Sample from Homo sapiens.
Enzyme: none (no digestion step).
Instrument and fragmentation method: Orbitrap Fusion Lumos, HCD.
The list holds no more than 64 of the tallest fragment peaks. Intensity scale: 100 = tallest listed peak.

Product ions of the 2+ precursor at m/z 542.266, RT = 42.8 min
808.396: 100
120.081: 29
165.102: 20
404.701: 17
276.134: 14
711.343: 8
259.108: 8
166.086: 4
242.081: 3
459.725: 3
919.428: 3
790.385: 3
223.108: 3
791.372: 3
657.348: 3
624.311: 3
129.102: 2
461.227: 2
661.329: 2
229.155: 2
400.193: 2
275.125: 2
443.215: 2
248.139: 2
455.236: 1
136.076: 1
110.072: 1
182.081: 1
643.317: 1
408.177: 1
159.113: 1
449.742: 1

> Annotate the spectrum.
120.081  imm. F
166.086  y1
248.139  a2
259.108  b2-NH3
276.134  b2
404.701  y7^2+
455.236  int(PSNR)
459.725  b8^2+
624.311  y5
643.317  int(PSNRTS)
711.343  y6
790.385  y7-H2O
791.372  y7-NH3
808.396  y7
919.428  y8-NH3

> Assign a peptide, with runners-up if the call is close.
{"FQPSNRTSF": "99%"}

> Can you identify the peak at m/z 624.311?
Ion: y5. m/z: 624.311. Corresponds to the last 5 residues (NRTSF), charge 1+.

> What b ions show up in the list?
b2 and b8.

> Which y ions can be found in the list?
y1, y5, y6 and y7.